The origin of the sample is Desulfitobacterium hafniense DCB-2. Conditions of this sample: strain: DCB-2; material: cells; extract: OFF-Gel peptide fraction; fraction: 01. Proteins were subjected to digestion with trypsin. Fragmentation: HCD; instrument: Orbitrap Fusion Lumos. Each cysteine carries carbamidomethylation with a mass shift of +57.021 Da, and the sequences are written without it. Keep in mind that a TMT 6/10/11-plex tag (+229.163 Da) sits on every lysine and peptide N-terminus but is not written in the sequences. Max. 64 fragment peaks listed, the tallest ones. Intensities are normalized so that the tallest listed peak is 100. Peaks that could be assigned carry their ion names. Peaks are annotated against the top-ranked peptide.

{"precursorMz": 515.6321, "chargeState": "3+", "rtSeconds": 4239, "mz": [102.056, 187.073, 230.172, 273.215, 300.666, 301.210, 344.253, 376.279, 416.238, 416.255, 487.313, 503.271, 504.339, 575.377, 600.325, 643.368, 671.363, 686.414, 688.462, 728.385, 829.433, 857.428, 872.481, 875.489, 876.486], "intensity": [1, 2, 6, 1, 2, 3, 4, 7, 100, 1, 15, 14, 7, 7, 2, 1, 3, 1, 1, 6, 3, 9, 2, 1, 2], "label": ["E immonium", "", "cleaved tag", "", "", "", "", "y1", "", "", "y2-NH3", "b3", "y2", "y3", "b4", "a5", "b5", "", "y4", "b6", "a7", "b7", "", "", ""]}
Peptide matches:
- TGDPAGELAQK 0.99
Molecular formula: C61[13C]8H115N15[15N]2O22 | Mass error: +8.6 ppm | Intensity explained: 41% | Bond coverage: 8 of 10 | Source protein: Transcriptional regulator, MerR family (Dhaf_1083, B8FZR9) | Protein positions: 183-193 | Taxon: Desulfitobacterium hafniense | Residues whose order the peaks leave open: T1-D3